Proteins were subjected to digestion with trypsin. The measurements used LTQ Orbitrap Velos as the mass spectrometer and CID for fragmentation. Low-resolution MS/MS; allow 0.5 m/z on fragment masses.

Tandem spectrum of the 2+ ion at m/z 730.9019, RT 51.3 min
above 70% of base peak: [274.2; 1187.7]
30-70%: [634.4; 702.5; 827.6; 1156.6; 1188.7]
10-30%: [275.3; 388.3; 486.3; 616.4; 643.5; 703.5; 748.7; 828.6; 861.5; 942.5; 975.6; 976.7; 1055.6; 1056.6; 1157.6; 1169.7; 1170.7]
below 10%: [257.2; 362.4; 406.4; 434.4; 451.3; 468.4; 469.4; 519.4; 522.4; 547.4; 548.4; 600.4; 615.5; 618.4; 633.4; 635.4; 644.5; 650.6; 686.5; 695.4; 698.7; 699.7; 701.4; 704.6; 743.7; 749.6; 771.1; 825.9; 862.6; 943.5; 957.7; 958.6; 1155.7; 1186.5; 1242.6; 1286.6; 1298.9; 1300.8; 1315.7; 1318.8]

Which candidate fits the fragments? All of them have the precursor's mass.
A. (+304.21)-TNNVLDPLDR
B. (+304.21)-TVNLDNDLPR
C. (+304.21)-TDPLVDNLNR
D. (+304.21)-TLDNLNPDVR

Result: D, (+304.21)-TLDNLNPDVR. In terms of matched b and y ions, the counts are 6 for A, 3 for B, 4 for C and 14 for D.

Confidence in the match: 99%
Ion assignments:
- 1187.7: b8
- 274.2: y2
- 827.6: y7
- 634.4: b3
- 1188.7: b8+i
- 975.6: b6
- 942.5: y8
- 828.6: y7+i
- 1169.7: b8-18
- 1055.6: y9
- 976.7: b6+i
- 861.5: b5
- 486.3: y4
- 616.4: b3-18
- 1056.6: y9+i
- 406.4: b1
- 600.4: y5
- 635.4: b3+i
- 862.6: b5+i
- 943.5: y8+i
- 468.4: y4-18
- 957.7: b6-18
- 257.2: y2-17
- 695.4: y6-18
- 519.4: b2
- 1286.6: b9